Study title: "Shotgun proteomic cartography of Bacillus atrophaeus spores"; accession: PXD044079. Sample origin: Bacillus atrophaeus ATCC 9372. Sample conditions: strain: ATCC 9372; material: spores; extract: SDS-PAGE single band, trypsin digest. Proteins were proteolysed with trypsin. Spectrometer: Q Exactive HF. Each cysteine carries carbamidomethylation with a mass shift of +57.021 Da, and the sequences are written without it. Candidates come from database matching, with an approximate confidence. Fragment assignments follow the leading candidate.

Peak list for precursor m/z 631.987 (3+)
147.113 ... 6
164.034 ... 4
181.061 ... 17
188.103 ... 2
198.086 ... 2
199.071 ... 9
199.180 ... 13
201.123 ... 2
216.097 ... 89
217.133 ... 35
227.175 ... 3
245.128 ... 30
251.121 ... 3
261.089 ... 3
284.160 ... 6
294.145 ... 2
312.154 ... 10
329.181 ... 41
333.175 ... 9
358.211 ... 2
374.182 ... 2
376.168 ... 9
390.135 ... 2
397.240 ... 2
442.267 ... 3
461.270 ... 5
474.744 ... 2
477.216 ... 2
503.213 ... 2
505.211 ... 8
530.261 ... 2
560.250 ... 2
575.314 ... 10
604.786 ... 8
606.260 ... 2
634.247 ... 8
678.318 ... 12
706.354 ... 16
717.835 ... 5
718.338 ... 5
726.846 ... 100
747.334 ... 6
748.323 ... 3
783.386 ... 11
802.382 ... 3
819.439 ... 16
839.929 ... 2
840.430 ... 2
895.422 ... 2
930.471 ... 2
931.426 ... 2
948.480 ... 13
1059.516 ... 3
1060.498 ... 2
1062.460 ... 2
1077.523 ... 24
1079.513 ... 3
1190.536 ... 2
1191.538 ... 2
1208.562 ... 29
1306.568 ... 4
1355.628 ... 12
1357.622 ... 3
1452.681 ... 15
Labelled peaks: y1 +K 147.113, y3 +GE 333.175, y4 +K 461.270, y5 +N 575.314, y6 +M 706.354, y7 +L 819.439, y8 +E 948.480, y8^2 474.744, y9 +E 1077.523, y10 +M 1208.562, y10^2 604.786, y11 +F 1355.628, y11^2 678.318, y12 +P 1452.681, y12^2 726.846, y13^2 +I 783.386, y14^2 +L 839.929, b2 +SQ 216.097, b3 +L 329.181, b4 +I 442.267, y8-18 930.471, y9-18 1059.516, y9-17 1060.498, y9-18^2 530.261, y10-17 1191.538, y12-18^2 717.835, y12-17^2 718.338, b2-18 198.086, b2-17 199.071, b3-17 312.154, a2 188.103, int(LI-28) 199.180, int(PF-28) 217.133, int(LI) 227.175, int(PF) 245.128, int(ME) 261.089, int(IPF) 358.211, int(PFM) 376.168, int(MEE) 390.135, int(MEEL) 503.213, int(PFME) 505.211, int(PFMEEL) 747.334, y14^2 isotope 840.430
Best hit: SQLIPFMEELMNKGEK
Confidence: almost certain
Modifications: none
Elemental formula: C83H136N20O26S2
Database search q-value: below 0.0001
Protein match: UTP--glucose-1-phosphate uridylyltransferase (BATR1942_15735, A0ABM5M1Q4)
Stretches of unproven order: S1-Q2, G14-E15